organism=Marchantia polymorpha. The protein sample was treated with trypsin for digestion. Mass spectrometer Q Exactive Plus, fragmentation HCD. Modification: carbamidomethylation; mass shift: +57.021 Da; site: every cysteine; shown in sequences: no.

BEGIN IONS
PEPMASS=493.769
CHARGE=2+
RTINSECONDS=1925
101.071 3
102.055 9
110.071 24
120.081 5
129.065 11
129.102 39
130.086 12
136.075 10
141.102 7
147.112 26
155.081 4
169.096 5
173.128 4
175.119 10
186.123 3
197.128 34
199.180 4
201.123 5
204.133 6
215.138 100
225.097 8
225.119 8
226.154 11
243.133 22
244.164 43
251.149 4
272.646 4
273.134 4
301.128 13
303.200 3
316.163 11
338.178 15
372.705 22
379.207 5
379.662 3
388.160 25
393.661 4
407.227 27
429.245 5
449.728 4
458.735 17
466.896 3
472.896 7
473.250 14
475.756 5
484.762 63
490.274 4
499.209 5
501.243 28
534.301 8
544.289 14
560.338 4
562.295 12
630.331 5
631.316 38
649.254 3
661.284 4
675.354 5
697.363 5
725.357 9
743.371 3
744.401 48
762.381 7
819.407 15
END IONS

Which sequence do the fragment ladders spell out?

Precursor m/z 493.769, charge 2+, neutral mass 985.523 Da.

We read the y series from the C-terminus, starting from water plus a proton (19.018):
y1 147.112: +128.094 = K
y2 244.164: +97.052 = P
y3 407.227: +163.063 = Y
y4 544.289: +137.062 = H
y5 631.316: +87.027 = S
y6 744.401: +113.085 = L/I
End of the y ladder to MH+: 242.13 = a gap, perhaps E + L/I, or K + N

b ions, from the N-terminus, starting at a proton (1.007):
b2 243.133: +242.126 = a gap, perhaps E + L/I, or K + N
b(n) 743.371: +500.238 = a stretch of undetermined residues
From: last b ion; to: whole peptide (MH+ - H2O); difference: 225.15 = a gap, perhaps K + P

The steps fix <gap 242.126>LSHYPK, where a mass stands for residues that they leave open. Read L as L or I.

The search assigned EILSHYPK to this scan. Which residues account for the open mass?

Gap 242.126 -> EI (242.127)
The whole peptide comes to 985.523 Da, against 985.523 measured.

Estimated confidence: 0.99
Identified fragments: a1 102.055, immonium H 110.071, y1-H2O 129.102, y1-NH3 130.086, immonium Y 136.075, y1 147.112, int LS-CO 173.128, int LS 201.123, a2 215.138, int SH 225.097, y2-H2O 226.154, b2 243.133, y2 244.164, y4++ 272.646, int HY-CO 273.134, int HY 301.128, y5++ 316.163, int LSH 338.178, y6++ 372.705, int SHY 388.160, y3 407.227, y7++ 429.245, precursor-H2O++ 484.762, int LSHY 501.243, y4 544.289, b5-H2O 562.295, y5 631.316, b6-H2O 725.357, b6 743.371, y6 744.401